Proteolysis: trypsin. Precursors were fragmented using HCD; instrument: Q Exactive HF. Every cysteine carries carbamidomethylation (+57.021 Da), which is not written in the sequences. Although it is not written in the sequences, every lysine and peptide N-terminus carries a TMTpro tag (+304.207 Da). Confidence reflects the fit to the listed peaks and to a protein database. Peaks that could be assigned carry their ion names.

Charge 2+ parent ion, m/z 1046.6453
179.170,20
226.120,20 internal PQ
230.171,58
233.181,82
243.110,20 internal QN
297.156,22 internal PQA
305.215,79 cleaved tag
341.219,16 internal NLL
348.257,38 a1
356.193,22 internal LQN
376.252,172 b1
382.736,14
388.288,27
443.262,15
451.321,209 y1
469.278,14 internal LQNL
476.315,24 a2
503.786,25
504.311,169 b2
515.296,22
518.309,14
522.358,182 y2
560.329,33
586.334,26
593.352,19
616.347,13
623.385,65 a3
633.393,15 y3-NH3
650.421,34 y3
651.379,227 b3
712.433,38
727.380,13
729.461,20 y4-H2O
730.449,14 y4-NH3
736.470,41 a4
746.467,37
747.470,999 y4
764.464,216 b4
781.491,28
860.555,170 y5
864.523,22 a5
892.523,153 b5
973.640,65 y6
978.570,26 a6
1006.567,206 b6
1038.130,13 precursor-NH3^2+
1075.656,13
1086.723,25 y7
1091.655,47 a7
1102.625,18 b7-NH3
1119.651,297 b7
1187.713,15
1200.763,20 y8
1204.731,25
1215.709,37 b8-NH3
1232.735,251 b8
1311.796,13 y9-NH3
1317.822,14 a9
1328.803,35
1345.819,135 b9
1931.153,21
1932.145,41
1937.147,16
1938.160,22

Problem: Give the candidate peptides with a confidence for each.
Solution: AQFLQNLLLPQAK
Probability correct: 0.99

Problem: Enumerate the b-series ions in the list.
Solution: b1, b2, b3, b4, b5, b6, b7, b8 and b9.